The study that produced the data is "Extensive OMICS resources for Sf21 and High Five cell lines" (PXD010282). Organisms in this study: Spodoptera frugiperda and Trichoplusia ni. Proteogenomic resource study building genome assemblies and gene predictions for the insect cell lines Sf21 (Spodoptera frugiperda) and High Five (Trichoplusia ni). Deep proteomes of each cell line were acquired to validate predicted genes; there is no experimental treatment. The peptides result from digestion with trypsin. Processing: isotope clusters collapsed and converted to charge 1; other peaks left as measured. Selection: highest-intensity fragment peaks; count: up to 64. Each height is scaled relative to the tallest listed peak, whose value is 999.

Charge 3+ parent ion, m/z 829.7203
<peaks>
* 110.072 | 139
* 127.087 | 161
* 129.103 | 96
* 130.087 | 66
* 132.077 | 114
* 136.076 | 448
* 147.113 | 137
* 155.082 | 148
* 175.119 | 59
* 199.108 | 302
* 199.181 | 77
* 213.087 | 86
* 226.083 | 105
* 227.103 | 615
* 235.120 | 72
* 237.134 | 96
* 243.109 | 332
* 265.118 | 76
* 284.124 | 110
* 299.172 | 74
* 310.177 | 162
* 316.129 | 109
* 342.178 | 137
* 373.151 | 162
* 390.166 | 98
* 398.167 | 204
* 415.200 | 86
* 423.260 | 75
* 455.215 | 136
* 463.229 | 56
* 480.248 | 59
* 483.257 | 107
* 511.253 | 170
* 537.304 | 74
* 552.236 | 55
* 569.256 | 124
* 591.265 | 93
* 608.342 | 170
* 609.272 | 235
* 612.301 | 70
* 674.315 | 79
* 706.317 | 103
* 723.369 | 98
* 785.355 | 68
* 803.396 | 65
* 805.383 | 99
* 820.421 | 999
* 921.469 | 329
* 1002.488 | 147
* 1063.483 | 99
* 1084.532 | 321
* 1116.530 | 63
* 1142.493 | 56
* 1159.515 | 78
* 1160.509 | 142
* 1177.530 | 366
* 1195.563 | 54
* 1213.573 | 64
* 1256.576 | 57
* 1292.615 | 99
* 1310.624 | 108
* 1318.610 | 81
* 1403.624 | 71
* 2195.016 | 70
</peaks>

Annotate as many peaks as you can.
147.113 → y1
310.177 → y2
423.260 → y3
537.304 → y4
608.342 → y5
723.369 → y6
820.421 → y7
921.469 → y8
1084.532 → y9
1213.573 → y10
1310.624 → y11
155.082 → b2
373.151 → b3
1063.483 → b9
1177.530 → b10
1403.624 → b12
129.103 → y1-18
130.087 → y1-17
803.396 → y7-17
1195.563 → y10-18
1292.615 → y11-18
591.265 → b5-18
1159.515 → b10-18
1160.509 → b10-17
1256.576 → b11-18
127.087 → a2
199.108 → int. TP
213.087 → int. PD
227.103 → int. PE
235.120 → int. HP
237.134 → int. VH
265.118 → int. YT
284.124 → int. PDA
299.172 → int. ANL
316.129 → int. PW(+31.99)
390.166 → int. PEY
398.167 → int. PDAN
415.200 → int. PW(+31.99)V
455.215 → int. PEID
463.229 → int. VHPE
511.253 → int. PDANL
569.256 → int. PEIDN
674.315 → int. PDANLY
110.072 → imm. H
136.076 → imm. Y

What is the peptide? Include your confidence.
{"GPW(+31.99)VHPEIDNPEYTPDANLYK": "90%"}